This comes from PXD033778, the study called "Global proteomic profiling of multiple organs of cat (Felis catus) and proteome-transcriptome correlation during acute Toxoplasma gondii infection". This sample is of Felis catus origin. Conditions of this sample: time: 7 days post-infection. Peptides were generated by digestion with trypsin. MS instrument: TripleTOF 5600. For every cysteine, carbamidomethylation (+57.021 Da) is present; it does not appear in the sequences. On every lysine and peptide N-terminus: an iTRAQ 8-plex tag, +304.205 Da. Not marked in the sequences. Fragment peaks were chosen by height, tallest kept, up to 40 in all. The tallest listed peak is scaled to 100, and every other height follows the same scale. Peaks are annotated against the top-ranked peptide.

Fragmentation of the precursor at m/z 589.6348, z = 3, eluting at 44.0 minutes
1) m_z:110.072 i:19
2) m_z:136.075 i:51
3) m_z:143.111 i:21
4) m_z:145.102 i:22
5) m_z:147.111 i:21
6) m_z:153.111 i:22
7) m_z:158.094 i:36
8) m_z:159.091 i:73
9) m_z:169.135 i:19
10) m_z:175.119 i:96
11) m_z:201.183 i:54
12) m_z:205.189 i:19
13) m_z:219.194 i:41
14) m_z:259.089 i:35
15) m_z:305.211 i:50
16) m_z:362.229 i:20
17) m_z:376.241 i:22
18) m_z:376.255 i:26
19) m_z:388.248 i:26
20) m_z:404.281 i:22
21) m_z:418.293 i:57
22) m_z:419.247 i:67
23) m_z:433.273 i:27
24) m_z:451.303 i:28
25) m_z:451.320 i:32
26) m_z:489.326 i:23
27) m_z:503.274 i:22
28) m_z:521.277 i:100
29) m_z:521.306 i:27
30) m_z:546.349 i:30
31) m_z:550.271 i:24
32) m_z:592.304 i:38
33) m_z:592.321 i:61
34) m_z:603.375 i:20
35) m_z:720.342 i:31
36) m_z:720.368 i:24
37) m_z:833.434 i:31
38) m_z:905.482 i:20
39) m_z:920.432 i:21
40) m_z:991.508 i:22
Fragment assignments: 158.094 (y1-NH3+) | 159.091 (immonium W) | 175.119 (y1+) | 305.211 (intact tag) | 419.247 (y3+) | 503.274 (b2-H2O+) | 592.321 (b3+) | 720.342 (y5+) | 833.434 (y6+) | 991.508 (y8+)
Ranking:
1. TDAPSSALWDIMR	0.99
PTMs: only the fixed ones; Molecular formula: C70[13C]7H123N20[15N]O24S; Theoretical neutral mass: 1765.8976 Da; Precursor error: -8.5 ppm; Share of listed intensity explained: 35%; Bonds covered: 6 of 12; Protein: tRNA (guanine(26)-N(2))-dimethyltransferase (TRMT1, A0ABI7ZGL9); Residues: 516-528; Species: Felis catus; Observed mass: 1765.883 Da